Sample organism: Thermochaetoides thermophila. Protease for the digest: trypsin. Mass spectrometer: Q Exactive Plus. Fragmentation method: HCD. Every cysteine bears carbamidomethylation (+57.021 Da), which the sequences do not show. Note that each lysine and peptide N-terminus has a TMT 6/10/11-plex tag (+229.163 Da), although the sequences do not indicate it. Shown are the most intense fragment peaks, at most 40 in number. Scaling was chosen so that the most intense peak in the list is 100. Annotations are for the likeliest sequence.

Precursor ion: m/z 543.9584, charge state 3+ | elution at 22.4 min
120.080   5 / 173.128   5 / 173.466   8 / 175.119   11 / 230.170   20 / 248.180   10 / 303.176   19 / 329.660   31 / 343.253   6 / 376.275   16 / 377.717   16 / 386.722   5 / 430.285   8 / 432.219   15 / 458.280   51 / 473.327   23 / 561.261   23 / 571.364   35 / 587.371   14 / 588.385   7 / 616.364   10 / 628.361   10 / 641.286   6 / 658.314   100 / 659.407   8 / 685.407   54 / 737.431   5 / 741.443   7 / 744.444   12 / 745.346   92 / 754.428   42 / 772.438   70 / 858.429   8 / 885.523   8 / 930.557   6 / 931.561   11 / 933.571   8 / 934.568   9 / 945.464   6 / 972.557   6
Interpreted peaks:
mz,ion
175.119,y1
303.176,y2
432.219,y3
561.261,y4
658.314,y5
329.660,y5²⁺
745.346,y6
858.429,y7
945.464,y8
343.253,b1
458.280,b2
571.364,b3
685.407,b4
772.438,b5
885.523,b6
972.557,b7
641.286,y5-NH3
754.428,b5-H2O
430.285,a2
744.444,a5
230.170,cleaved tag
Candidate: IDINSLSPEEQR - 0.99
Modified residues: only the fixed ones; Elemental formula: C66[13C]4H117N18[15N]O25; Theoretical neutral mass: 1628.8573 Da; Explained intensity: 77%; Backbone bonds with an ion: 11 of 11; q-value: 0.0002